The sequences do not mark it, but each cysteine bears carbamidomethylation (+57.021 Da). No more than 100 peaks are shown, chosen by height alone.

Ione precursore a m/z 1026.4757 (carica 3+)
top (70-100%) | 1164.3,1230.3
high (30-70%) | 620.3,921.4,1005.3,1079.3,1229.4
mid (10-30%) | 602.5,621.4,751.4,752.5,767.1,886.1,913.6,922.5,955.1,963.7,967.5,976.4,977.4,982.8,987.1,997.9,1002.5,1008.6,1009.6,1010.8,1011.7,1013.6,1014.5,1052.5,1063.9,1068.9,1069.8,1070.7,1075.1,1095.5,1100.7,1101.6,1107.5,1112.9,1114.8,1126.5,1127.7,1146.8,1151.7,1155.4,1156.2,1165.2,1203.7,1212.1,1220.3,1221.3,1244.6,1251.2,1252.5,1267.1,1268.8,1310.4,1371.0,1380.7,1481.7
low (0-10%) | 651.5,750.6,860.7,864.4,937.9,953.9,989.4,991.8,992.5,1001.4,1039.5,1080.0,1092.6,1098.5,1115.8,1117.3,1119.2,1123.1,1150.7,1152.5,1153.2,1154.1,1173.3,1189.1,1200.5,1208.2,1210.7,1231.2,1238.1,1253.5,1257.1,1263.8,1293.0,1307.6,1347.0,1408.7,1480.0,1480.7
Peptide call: GVFHGIENFINEASYM[+15.9949]SMIGLMPGFGDK
Confidence: likely, 70%
Other candidates: GVFHGIENFINEASYMSM[+15.9949]IGLMPGFGDK (long shot, 15%)
Localization is not certain.
Observed mass: 3076.405 Da
Peak identities (top candidate): b21²⁺ at 1164.3; y6 at 620.3; b22²⁺ at 1229.4; y9 at 921.4; b19²⁺ at 1079.3; y7 at 751.4; b20²⁺ at 1107.5; y9+i at 922.5; y6+i at 621.4; y7+i at 752.5; b16²⁺ at 913.6; y12 at 1252.5; y8 at 864.4; b9 at 1001.4; b26²⁺ at 1408.7; y12+i at 1253.5

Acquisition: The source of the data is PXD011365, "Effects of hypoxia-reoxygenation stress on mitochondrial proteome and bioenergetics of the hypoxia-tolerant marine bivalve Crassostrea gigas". Derived from Magallana gigas. The study asks how hypoxia-reoxygenation stress changes mitochondrial function and the mitochondrial proteome and phosphoproteome of the hypoxia-tolerant Pacific oyster. Gill mitochondria from oysters exposed to normoxia (control), 24 h hypoxia, or hypoxia followed by 1 h reoxygenation were analysed. Total mitochondrial proteome (n=3 per condition) and phosphoprotein-enriched fractions (n=5 per condition) were measured. Experimental condition: material: gill mitochondria; extract: phosphoprotein-enriched mitochondrial proteins. Enzymatic digestion was performed using trypsin. MS2 resolution: low (0.5 m/z tolerance).